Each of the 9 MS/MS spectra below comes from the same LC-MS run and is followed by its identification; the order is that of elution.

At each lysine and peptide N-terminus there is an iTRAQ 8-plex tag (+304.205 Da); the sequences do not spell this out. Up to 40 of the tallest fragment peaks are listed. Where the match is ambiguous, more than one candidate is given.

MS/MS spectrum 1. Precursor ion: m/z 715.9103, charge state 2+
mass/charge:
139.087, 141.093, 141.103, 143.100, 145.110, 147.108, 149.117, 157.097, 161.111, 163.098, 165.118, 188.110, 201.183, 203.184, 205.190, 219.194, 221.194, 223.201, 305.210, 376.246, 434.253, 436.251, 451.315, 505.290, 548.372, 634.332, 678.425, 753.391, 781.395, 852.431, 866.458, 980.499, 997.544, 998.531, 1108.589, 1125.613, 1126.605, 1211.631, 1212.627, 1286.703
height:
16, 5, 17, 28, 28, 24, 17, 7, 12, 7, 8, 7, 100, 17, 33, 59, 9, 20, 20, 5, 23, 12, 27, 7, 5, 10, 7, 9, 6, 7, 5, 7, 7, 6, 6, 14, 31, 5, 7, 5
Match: EAEFAQK (confidence 0.90)
Chemical formula: C50[13C]14H103N15[15N]2O19
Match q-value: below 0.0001
Protein's organism: Acanthochromis polyacanthus
Residues the ladder does not order: none
Explained peaks:
305.21  intact tag
434.25  b1
451.32  y1
505.29  b2
634.33  b3
781.40  b4
852.43  b5
980.50  b6
997.54  y6

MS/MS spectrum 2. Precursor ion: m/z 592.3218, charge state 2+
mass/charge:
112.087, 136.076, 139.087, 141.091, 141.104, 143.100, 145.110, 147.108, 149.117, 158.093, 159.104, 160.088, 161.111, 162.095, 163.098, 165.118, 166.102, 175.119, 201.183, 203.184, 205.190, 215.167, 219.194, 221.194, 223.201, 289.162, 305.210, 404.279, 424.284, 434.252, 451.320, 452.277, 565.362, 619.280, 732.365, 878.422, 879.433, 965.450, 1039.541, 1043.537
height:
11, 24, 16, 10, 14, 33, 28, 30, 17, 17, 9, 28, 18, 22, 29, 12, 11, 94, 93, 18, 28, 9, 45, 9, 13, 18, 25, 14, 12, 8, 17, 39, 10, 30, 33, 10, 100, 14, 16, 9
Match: FLGGSQDR (confidence 0.90)
Chemical formula: C44[13C]7H82N15[15N]O16
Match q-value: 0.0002
Protein's organism: Acanthochromis polyacanthus
Residues the ladder does not order: G3-D7
Explained peaks:
112.09  imm R-NH3
158.09  y1-NH3
175.12  y1
305.21  intact tag
424.28  a1
452.28  b1
565.36  b2
619.28  y6
732.37  y7

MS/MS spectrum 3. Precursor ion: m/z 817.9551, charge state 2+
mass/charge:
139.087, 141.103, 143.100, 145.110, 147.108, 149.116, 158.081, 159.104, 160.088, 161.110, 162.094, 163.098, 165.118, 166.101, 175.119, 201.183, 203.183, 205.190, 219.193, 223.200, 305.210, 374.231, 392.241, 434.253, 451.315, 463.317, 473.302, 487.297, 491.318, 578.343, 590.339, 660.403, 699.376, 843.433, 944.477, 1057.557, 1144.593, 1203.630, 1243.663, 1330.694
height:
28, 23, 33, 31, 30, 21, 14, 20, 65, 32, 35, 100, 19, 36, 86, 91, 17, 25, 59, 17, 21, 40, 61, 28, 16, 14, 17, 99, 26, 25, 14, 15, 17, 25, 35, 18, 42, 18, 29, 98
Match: SVSLTGSPDAIQR (confidence 0.99)
Chemical formula: C62[13C]7H119N20[15N]O24
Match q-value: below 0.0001
Residues the ladder does not order: G6-S7, P8-D9, A10-Q12
Explained peaks:
175.12  y1
305.21  intact tag
392.24  b1
463.32  a2
473.30  b2-H2O
487.30  y4
578.34  b3
699.38  y6
843.43  y8
944.48  y9
1057.56  y10
1144.59  y11
1243.66  y12

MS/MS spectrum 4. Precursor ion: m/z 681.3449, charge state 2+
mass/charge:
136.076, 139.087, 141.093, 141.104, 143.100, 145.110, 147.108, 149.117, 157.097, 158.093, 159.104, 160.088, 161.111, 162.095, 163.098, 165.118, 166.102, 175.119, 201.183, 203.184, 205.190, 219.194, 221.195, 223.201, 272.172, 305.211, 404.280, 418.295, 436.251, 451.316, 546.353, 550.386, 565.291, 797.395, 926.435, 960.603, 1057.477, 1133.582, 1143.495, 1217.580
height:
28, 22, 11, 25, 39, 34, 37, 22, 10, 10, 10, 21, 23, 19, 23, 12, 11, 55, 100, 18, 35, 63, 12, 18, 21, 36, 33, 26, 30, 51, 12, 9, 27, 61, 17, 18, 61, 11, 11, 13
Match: MEPFNTYR (confidence 0.90)
Chemical formula: C54[13C]7H92N15[15N]O17S
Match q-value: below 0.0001
Protein's organism: Acanthochromis polyacanthus
Residues the ladder does not order: P3-Y7
Explained peaks:
136.08  imm Y
158.09  y1-NH3
175.12  y1
305.21  intact tag
436.25  b1
565.29  b2
797.40  y6
926.44  y7

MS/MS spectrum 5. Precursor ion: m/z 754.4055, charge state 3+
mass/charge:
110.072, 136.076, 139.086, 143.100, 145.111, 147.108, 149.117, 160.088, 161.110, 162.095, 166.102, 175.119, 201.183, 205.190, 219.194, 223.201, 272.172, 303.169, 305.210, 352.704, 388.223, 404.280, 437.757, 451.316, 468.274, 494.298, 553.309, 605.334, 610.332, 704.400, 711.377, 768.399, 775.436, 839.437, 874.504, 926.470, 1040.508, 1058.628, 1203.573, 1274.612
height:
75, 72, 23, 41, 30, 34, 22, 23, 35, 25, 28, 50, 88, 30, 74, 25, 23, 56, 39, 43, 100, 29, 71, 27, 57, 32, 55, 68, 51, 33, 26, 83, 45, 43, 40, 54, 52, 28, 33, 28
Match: YHVAVLAYNSAGTGPPSPR (confidence 0.99)
Chemical formula: C95[13C]7H157N28[15N]O29
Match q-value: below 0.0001
Protein's organism: Acanthochromis polyacanthus
Residues the ladder does not order: P15-S17
Explained peaks:
110.07  imm H
136.08  imm Y
175.12  y1
272.17  y2
303.17  b2(2+)
305.21  intact tag
352.70  b3(2+)
388.22  b4(2+)
437.76  b5(2+)
468.27  b1
494.30  b6(2+)
553.31  y5
605.33  b2
610.33  y6
704.40  b3
711.38  y7
768.40  y8
775.44  b4
839.44  y9
874.50  b5
926.47  y10
1040.51  y11
1058.63  b7
1203.57  y12
1274.61  y13

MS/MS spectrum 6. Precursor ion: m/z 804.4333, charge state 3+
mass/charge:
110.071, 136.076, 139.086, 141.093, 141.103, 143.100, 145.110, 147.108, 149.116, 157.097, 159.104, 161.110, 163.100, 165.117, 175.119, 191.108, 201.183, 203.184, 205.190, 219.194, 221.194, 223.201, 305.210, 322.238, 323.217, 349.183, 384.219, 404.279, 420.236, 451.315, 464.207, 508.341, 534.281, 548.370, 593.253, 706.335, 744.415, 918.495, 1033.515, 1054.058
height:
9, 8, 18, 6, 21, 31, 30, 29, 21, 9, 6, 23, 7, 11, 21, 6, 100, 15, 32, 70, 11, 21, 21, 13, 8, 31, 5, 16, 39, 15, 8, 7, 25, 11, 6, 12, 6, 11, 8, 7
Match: DNPLSKDDLVLEDSSR (confidence 0.99)
Chemical formula: C88[13C]14H171N27[15N]2O37
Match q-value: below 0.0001
Residues the ladder does not order: P3-L4, S5-D7, L9-V10
Explained peaks:
175.12  y1
305.21  intact tag
349.18  y3
420.24  b1
464.21  y4
534.28  b2
593.25  y5
706.34  y6
744.42  b4
918.50  y8
1033.52  y9

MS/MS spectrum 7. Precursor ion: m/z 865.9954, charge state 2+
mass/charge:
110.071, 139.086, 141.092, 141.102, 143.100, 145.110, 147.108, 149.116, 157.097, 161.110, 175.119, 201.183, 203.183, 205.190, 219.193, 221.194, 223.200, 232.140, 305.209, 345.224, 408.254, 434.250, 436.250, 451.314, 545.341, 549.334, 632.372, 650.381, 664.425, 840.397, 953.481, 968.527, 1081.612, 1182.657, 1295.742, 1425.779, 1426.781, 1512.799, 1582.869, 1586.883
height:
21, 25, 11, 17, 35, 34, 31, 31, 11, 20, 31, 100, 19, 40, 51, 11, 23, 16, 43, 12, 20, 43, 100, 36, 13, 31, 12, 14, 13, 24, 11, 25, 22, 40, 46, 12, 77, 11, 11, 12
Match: MLTLTGQHSIIGR (confidence 0.99)
Chemical formula: C68[13C]7H131N22[15N]O21S
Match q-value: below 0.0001
Protein's organism: Acanthochromis polyacanthus
Residues the ladder does not order: T5-H8, S9-I10
Explained peaks:
110.07  imm H
175.12  y1
232.14  y2
345.22  y3
408.25  a1
436.25  b1
545.34  y5
549.33  b2
632.37  b3-H2O
650.38  b3
968.53  y9
1081.61  y10
1182.66  y11
1295.74  y12

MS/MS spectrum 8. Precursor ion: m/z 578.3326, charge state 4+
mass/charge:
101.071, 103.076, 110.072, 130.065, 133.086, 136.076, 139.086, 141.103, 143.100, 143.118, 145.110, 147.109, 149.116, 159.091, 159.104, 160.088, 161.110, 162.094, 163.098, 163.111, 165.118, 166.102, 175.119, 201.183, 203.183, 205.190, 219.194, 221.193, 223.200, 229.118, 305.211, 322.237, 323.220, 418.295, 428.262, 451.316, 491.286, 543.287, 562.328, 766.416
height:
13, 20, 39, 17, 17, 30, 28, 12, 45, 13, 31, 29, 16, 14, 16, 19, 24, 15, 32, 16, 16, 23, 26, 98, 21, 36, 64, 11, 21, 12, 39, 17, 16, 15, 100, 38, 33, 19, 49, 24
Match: WAFGIDEVLKDPVGR (confidence 0.90)
Chemical formula: C93[13C]14H168N26[15N]2O28
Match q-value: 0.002
Residues the ladder does not order: F3-G4, I5-K10, P12-G14
Explained peaks:
159.09  imm W
175.12  y1
305.21  intact tag
428.26  y4
491.29  b1
543.29  y5
562.33  b2
766.42  b4

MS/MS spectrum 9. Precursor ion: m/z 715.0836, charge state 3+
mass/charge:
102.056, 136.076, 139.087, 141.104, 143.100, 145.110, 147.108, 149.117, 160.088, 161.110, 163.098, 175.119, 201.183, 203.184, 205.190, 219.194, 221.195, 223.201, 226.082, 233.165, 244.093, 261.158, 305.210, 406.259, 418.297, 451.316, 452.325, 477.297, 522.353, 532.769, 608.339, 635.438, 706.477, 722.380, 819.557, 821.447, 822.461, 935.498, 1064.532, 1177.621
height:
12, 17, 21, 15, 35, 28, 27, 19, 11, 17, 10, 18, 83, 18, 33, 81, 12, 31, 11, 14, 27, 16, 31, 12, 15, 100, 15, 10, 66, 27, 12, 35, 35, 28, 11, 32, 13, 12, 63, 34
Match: TAMNVNELFLAIAK (confidence 0.99)
Chemical formula: C83[13C]14H163N23[15N]2O26S
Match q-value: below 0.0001
Residues the ladder does not order: none
Explained peaks:
102.06  imm E
226.08  int(NE-H2O)
233.17  int(LF-CO)
244.09  int(NE)
261.16  int(LF)
305.21  intact tag
406.26  b1
451.32  y1
477.30  b2
522.35  y2
608.34  b3
635.44  y3
706.48  y4
722.38  b4
819.56  y5
821.45  b5
935.50  b6
1064.53  b7
1177.62  b8

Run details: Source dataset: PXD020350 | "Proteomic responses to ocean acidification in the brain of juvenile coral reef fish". Species sampled: Acanthochromis polyacanthus. The sample: material: whole brain; time: juvenile, 5 weeks old; extract: protein, tryptic peptides, SCX fractionated; mixed channels: control and elevated CO2 (short-term, long-term, inter-generational) for sensitive and tolerant parental phenotypes. Digestion of the proteins employed trypsin. The instrument used was Q Exactive HF.